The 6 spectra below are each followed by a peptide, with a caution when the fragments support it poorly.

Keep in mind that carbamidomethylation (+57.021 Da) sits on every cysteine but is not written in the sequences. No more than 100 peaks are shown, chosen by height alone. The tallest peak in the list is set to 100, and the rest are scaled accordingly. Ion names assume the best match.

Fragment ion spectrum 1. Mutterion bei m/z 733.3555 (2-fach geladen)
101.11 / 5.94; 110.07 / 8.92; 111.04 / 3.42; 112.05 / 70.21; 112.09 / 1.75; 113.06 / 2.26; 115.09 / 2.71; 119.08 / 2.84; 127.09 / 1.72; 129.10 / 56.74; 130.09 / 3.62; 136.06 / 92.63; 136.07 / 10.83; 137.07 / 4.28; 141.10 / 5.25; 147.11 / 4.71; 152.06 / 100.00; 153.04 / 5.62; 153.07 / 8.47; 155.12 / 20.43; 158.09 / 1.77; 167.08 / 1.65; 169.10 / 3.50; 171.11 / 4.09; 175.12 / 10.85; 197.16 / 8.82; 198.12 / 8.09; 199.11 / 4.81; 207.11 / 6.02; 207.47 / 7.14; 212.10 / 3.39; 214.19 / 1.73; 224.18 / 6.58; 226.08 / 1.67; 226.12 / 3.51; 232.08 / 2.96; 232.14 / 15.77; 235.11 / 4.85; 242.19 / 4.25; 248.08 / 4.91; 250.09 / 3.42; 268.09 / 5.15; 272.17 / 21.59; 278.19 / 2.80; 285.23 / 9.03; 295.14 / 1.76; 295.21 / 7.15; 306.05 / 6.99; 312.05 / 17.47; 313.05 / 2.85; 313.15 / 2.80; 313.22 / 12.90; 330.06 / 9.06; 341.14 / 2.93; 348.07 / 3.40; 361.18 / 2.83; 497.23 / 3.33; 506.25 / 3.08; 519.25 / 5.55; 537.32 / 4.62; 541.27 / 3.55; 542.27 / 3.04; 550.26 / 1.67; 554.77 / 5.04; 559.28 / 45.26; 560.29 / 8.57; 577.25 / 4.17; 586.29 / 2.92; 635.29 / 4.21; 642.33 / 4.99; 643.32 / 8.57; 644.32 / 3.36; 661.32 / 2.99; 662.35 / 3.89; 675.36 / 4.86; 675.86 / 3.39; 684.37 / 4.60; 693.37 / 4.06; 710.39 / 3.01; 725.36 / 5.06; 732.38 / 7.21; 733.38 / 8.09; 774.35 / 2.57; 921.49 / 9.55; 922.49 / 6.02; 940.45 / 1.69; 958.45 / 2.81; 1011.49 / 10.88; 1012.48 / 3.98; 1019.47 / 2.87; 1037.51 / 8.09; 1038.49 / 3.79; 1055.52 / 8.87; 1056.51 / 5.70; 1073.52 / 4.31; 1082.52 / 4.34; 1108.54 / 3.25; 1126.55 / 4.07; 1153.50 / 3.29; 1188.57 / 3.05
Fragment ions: 175.12: y1 +R, 232.14: y2 +G, 361.18: y3 +E, 559.28: y5 +PT, 1153.50: y10, 577.25: y10++, 242.19: b2 +KI, 313.22: b3 +A, 158.09: y1-NH3, 541.27: y5-H2O, 642.33: y6-H3PO4, 1055.52: y10-H3PO4, 1126.55: y11-H3PO4, 224.18: b2-H2O, 295.21: b3-H2O, 101.11: a1, 214.19: a2, 285.23: a3, 684.37: p-H3PO4++, 112.09: imm(R-NH3), 560.29: y5 isotope
Candidates, best first:
1. KIAPTNTT[+79.9663]PTEGR | strong
2. KIAPT[+79.9663]NTTPTEGR | very weak
Formula: C58H101N18O24P; Precursor error: -0.6 ppm; Bonds covered: 6 of 12; Measured neutral mass: 1464.696 Da; Residues whose order the peaks leave open: K1-I2, P4-T8, P9-T10

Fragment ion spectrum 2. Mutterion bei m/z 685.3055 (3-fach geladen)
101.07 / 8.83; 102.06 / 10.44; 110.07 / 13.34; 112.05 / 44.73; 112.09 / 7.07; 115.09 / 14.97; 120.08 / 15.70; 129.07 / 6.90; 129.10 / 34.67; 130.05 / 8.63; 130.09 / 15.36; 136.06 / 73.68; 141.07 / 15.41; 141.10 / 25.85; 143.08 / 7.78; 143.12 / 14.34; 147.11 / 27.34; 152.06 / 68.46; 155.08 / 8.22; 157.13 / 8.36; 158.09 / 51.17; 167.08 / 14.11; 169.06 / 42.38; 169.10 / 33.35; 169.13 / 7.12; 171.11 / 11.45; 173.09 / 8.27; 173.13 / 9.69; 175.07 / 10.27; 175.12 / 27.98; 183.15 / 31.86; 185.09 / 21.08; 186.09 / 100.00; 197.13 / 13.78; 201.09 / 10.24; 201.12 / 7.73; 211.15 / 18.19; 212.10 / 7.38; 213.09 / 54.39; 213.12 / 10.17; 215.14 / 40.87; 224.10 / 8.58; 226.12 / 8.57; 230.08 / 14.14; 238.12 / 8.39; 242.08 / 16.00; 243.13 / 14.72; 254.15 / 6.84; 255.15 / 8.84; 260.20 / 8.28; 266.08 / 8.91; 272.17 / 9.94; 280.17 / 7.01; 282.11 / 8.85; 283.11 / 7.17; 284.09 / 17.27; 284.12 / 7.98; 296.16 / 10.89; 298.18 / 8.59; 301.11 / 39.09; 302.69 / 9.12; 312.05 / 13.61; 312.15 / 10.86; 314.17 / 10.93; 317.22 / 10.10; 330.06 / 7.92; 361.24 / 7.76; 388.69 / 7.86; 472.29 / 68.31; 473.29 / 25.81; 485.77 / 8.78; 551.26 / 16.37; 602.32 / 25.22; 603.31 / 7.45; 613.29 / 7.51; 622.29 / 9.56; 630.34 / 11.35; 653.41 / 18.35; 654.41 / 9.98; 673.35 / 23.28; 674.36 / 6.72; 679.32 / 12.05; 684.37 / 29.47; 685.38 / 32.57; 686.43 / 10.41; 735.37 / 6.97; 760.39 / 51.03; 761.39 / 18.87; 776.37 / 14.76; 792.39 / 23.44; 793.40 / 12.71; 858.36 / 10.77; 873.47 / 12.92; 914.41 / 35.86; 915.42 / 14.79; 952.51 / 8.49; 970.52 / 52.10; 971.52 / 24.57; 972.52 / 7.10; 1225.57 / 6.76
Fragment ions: 175.12: y1 +R, 551.26: y5, 622.29: y6 +A, 679.32: y7 +G, 776.37: y8 +P, 388.69: y8++, 243.13: b2 +EI, 314.17: b3 +A, 158.09: y1-NH3, 224.10: y4-NH3++, 296.16: b3-H2O, 792.39: b9-H2O, 102.06: a1, 215.14: a2, 112.09: imm(R-NH3), 793.40: b9-H2O isotope
Candidates, best first:
1. EIAVDGGAPDVSS[+79.9663]PGASTMGR | weak
2. EIAVDGGAPDVS[+79.9663]SPGASTMGR | weak
Measured neutral mass: 2052.895 Da

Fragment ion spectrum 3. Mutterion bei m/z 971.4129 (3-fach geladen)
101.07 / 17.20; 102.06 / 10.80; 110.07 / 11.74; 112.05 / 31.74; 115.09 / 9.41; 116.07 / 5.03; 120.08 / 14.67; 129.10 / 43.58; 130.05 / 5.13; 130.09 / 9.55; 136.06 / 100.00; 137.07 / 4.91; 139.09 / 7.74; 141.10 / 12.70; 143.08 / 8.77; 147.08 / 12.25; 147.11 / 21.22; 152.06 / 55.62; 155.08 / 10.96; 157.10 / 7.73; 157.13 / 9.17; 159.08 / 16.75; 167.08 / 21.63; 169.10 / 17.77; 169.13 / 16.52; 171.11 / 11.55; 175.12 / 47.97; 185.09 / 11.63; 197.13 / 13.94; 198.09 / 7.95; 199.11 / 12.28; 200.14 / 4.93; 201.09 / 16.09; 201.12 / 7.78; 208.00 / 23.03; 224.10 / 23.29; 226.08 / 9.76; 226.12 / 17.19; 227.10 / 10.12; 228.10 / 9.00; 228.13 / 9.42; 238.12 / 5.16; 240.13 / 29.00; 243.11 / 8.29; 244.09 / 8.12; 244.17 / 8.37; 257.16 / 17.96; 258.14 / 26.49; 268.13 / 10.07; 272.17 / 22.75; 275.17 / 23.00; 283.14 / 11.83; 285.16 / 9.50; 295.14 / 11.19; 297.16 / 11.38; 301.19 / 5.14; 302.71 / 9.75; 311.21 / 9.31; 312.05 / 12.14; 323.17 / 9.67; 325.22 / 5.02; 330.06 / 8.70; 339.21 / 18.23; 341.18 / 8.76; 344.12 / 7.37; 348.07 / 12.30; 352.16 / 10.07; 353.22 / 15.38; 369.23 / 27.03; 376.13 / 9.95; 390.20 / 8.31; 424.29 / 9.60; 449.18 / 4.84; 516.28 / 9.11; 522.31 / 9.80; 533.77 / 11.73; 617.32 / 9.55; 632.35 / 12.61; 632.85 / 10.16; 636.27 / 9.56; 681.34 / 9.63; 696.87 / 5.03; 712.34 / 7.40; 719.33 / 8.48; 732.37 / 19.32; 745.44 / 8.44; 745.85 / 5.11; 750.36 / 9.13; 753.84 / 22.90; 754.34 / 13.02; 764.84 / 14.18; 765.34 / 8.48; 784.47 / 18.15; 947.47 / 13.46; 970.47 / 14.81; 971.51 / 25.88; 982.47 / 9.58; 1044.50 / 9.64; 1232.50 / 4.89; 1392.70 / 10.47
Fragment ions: 147.11: y1 +K, 275.17: y2 +Q, 390.20: y3 +D, 617.32: y5 +NL, 947.47: y8 +SKD, 753.84: y13++, 159.08: b2 +SA, 129.10: y1-H2O, 130.09: y1-NH3, 257.16: y2-H2O, 258.14: y2-NH3, 1044.50: y9-H2O, 228.10: b3-H3PO4, 101.07: imm(Q), 754.34: y13++ isotope
Candidates, best first:
1. SAS[+79.9663]PGQNLNGLGDDPMDTDSKDNLDQK | strong
Formula: C113H183N34O52PS; Precursor error: -0.3 ppm; Bonds covered: 7 of 26; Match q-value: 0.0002; Measured neutral mass: 2911.217 Da; Residues whose order the peaks leave open: S1-A2, S3-D14, P15-D19, S20-D22, N23-L24

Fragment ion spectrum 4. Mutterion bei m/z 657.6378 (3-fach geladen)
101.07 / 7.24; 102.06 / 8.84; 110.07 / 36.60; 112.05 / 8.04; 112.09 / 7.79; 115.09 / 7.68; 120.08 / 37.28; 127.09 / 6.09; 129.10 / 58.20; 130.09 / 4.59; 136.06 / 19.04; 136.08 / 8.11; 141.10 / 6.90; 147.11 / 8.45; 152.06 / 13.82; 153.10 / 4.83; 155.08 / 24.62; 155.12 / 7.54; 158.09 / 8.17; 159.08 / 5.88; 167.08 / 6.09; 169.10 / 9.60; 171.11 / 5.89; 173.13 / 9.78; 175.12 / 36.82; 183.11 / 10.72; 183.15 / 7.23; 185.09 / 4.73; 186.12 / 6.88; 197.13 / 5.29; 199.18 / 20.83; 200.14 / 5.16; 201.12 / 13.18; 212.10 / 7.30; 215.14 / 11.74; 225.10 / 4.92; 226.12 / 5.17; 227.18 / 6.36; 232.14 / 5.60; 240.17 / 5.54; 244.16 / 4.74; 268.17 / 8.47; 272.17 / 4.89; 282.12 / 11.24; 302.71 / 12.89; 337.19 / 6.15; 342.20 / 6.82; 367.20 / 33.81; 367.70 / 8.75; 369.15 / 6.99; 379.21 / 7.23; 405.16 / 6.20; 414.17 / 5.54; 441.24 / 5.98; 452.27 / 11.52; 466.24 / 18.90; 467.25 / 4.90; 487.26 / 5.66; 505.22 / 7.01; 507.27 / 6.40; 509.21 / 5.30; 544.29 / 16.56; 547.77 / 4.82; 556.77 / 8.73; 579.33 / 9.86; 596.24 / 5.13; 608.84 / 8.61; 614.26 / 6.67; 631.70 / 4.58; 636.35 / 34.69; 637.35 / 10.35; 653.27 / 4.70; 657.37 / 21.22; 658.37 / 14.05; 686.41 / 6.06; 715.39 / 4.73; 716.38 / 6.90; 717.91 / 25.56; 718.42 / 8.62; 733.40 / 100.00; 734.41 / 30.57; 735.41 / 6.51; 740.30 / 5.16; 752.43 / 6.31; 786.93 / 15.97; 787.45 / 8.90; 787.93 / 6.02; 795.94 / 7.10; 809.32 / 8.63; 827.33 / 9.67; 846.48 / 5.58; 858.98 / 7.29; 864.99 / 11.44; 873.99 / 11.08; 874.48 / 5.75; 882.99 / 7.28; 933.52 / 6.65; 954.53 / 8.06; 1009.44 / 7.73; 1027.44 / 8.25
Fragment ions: 175.12: y1 +R, 232.14: y2 +G, 379.21: y3 +F, 466.24: y4 +S, 579.33: y5 +L, 636.35: y6 +G, 733.40: y7 +P, 367.20: y7++, 846.48: y8 +L, 933.52: y9 +S, 282.12: b3 +SGH, 369.15: b4 +S, 614.26: b7 +SAS, 158.09: y1-NH3, 715.39: y7-H2O, 716.38: y7-NH3, 509.21: b6-H2O, 596.24: b7-H2O, 653.27: b8-H2O, 740.30: b9-H3PO4, 827.33: b10-H3PO4, 414.17: b10-H3PO4++, 1027.44: b12-H3PO4, 127.09: PG-CO internal, 155.08: PG internal, 159.08: SA internal, 171.11: GL internal, 173.13: SL-CO internal, 183.11: SL-H2O internal, 201.12: SL internal, 225.10: HS internal, 268.17: LPG internal, 110.07: imm(H), 112.09: imm(R-NH3), 120.08: imm(F), 367.70: y7++ isotope, 467.25: y4 isotope, 637.35: y6 isotope, 734.41: y7 isotope, 735.41: y7 2nd isotope
Candidates, best first:
1. SGHSSASGS[+79.9663]SLSLPGLSFGR | very weak
2. SGHSSASGSS[+79.9663]LSLPGLSFGR | very weak
3. SGHSS[+79.9663]ASGSSLSLPGLSFGR | very weak
Measured neutral mass: 1969.892 Da

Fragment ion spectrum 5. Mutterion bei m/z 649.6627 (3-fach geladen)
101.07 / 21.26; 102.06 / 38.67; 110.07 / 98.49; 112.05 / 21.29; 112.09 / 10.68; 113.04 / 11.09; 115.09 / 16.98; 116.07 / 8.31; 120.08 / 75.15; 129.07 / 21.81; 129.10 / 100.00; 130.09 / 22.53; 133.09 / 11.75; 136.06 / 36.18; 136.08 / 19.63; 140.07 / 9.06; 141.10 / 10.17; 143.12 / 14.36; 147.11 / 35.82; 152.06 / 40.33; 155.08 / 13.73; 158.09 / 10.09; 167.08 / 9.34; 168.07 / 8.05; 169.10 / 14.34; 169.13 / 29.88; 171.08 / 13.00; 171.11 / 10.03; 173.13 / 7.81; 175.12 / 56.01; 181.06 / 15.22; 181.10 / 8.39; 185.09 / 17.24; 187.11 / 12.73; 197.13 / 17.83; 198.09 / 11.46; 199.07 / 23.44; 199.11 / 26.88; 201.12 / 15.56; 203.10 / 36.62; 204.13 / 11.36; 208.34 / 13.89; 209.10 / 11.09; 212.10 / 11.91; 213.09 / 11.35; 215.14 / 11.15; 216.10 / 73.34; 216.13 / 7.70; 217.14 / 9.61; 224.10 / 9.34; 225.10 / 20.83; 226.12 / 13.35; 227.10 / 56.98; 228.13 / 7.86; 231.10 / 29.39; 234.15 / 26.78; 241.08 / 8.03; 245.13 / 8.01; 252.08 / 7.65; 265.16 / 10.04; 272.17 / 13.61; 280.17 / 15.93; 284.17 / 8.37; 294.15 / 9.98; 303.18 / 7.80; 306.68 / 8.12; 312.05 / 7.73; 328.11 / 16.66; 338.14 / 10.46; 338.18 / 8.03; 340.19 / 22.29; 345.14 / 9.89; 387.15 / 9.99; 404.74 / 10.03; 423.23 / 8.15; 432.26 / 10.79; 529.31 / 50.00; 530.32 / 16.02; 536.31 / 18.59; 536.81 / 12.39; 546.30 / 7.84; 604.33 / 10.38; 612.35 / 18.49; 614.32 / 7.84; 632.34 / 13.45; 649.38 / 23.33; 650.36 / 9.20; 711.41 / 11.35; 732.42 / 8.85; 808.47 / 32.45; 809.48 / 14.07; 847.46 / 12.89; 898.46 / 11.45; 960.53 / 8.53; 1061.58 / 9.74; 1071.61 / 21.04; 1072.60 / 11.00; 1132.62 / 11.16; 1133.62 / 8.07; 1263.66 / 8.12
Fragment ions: 147.11: y1 +K, 234.15: y2 +S, 604.33: y6, 732.42: y7 +K, 847.46: y8 +D, 960.53: y9 +I, 1061.58: y10 +T, 1132.62: y11 +A, 1263.66: y12 +M, 632.34: y12++, 216.10: b2 +TN, 345.14: b3 +E, 129.10: y1-H2O, 130.09: y1-NH3, 216.13: y2-H2O, 201.12: y4-NH3++, 294.15: y6-NH3++, 198.09: b2-H2O, 199.07: b2-NH3, 328.11: b3-NH3, 102.06: imm(E), 1133.62: y11 isotope
Candidates, best first:
1. TNEPEIMATIDKEGAISK | very strong
Formula: C82H139N21O31S; Precursor error: -0.2 ppm; Bonds covered: 11 of 17; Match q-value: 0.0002; Measured neutral mass: 1945.966 Da; Residues whose order the peaks leave open: T1-N2, P4-I6, E13-I16

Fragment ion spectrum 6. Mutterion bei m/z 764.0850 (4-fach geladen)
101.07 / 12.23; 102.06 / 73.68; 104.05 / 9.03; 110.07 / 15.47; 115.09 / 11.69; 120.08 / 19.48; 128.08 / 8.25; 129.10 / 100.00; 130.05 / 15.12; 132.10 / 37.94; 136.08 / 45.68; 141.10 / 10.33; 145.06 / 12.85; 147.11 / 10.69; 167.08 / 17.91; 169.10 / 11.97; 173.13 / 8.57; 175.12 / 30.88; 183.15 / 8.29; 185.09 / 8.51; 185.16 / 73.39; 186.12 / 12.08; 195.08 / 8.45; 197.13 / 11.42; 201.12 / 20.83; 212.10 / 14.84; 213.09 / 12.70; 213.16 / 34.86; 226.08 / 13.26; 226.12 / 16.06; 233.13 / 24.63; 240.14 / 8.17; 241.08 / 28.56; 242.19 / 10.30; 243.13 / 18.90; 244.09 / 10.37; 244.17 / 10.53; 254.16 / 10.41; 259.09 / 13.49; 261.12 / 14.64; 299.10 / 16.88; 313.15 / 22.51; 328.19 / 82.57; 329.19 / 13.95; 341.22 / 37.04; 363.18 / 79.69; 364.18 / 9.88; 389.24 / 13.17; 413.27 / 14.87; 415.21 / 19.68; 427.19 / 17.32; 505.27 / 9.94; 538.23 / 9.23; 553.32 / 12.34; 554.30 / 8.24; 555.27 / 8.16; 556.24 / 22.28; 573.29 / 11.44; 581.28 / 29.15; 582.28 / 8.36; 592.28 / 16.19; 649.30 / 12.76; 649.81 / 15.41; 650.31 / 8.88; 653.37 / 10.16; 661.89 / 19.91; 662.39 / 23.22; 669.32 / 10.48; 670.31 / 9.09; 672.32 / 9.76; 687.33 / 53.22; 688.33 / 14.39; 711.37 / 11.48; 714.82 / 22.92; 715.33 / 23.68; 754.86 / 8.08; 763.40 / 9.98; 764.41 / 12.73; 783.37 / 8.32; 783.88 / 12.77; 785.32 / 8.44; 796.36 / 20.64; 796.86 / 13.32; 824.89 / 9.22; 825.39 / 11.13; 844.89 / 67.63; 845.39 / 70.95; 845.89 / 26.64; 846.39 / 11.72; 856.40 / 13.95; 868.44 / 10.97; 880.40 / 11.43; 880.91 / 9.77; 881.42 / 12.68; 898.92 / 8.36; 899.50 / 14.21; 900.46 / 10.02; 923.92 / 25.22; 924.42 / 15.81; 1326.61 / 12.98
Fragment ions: 175.12: y1 +R, 363.18: y3 +GM, 672.32: y6 +PPD, 856.40: y8 +PS, 592.28: y12++, 649.30: y13++ +N, 714.82: y14++ +M, 796.36: y15++ +Y, 844.89: y16++ +P, 880.40: y17++ +A, 923.92: y18++ +S, 415.21: b5, 581.28: b7-H3PO4, 104.05: imm(M), 136.08: imm(Y), 364.18: y3 isotope, 582.28: b7-H3PO4 isotope, 649.81: y13++ isotope, 650.31: y13++ 2nd isotope, 715.33: y14++ isotope, 845.39: y16++ isotope, 845.89: y16++ 2nd isotope, 846.39: y16++ 3rd isotope, 880.91: y17++ isotope, 924.42: y18++ isotope
Candidates, best first:
1. GGSGRPS[+79.9663]PPNGYSAPYMNGGGRPSPPDGMR | moderate
2. GGSGRPSPPNGY[+79.9663]SAPYMNGGGRPSPPDGMR | very weak
Measured neutral mass: 3052.311 Da

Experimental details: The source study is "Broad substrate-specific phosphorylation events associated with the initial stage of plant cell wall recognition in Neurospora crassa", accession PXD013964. Sample from Neurospora crassa. Cleaved with trypsin. The peptides were measured on Q Exactive.